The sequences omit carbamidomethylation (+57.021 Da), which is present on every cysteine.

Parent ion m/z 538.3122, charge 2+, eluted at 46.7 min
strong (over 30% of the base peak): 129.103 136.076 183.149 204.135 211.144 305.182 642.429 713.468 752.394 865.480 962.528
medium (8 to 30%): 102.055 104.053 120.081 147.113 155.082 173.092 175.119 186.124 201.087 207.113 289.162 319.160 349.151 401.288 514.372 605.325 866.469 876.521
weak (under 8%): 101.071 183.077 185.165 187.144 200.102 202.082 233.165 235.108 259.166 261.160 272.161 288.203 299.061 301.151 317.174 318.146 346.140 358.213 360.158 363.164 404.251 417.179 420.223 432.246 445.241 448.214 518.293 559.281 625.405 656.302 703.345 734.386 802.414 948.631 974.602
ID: IPLFSNVTGK
Confidence in the match: about even
Could also be: IPIFSNVTGK (about even)
The I/L forms fit the peaks equally well.
Measured neutral mass: 1074.610 Da
Fragment ions for the first candidate:
- 147.113: y1
- 204.135: y2
- 305.182: y3
- 404.251: y4
- 518.293: y5
- 605.325: y6
- 752.394: y7
- 865.480: y8
- 962.528: y9
- 211.144: b2
- 129.103: y1-H2O
- 186.124: y2-H2O
- 734.386: y7-H2O
- 183.149: a2
- 202.082: internal SN
- 207.113: internal FS-CO
- 233.165: internal LF-CO
- 235.108: internal FS
- 261.160: internal LF
- 301.151: internal SNV
- 349.151: internal FSN
- 358.213: internal PLF
- 120.081: immonium F
Likely also present: EAYAQILLR (2+), giving y1 175.119, b2 201.087, y2 288.203, y3 401.288, y4 514.372, y5 642.429, y6 713.468

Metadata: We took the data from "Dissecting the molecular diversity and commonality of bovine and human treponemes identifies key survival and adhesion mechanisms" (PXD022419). Recorded for this sample: organism: Treponema pedis; material: cell pellet. Proteolysis: trypsin. The instrument was Q Exactive.